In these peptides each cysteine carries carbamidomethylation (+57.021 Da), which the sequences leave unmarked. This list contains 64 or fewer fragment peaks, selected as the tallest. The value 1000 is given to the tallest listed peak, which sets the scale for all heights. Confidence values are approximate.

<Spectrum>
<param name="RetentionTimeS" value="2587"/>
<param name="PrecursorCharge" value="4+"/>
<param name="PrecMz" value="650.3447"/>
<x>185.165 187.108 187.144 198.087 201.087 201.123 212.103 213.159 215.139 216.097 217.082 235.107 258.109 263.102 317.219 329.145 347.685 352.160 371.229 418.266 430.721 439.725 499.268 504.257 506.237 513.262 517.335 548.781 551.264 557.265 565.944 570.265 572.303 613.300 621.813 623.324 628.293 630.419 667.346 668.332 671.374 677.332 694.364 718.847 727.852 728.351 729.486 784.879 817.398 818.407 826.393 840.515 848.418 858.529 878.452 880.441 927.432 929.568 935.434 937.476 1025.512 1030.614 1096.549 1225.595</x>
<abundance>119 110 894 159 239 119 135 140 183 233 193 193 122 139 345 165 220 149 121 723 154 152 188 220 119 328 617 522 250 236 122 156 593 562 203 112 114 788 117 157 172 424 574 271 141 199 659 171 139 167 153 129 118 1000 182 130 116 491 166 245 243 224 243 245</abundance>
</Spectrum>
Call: TIHRDAPSFAEQTNTAEVLVTGIK
Reliability: 0.99
Mods: none
Formula: C113H184N32O38
Theoretical neutral mass: 2597.3449 Da
Precursor mass error: +1.8 ppm
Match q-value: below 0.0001
Source protein: ATP synthase subunit beta (atpD, Q9A2V9)
Protein's organism: Caulobacter vibrioides
Measured neutral mass: 2597.350 Da
Identified fragments: 185.165 internal VL-CO | 187.144 a2 | 198.087 internal TN-H2O | 201.087 internal AE | 201.123 y4-NH3++ | 213.159 internal VL | 215.139 b2 | 216.097 internal TN | 235.107 internal SF | 258.109 internal EQ | 317.219 y3 | 329.145 internal AEQ | 347.685 b6++ | 371.229 internal LVTG | 418.266 y4 | 430.721 b8-H2O++ | 439.725 b8++ | 504.257 b9-H2O++ | 513.262 b9++ | 517.335 y5 | 548.781 b10++ | 557.265 b15+++ | 613.300 b11++ | 623.324 b5 | 630.419 y6 | 668.332 b12-H2O++ | 677.332 b12++ | 694.364 b6 | 718.847 b13-H2O++ | 727.852 b13++ | 728.351 b13++ isotope | 729.486 y7 | 784.879 b14++ | 826.393 b15-H2O++ | 840.515 y8-H2O | 858.529 y8 | 878.452 b8 | 929.568 y9 | 935.434 b17++ | 1025.512 b9 | 1030.614 y10 | 1096.549 b10 | 1225.595 b11

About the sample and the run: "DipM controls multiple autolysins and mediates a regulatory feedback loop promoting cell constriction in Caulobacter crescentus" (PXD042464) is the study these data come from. This sample is of Caulobacter vibrioides origin. Experimental condition: strain: NA1000 derivative; material: cells; extract: anti-FLAG co-immunoprecipitation after formaldehyde crosslinking. The peptides come from proteins digested with trypsin. Recorded with HCD fragmentation (instrument: Q Exactive Plus).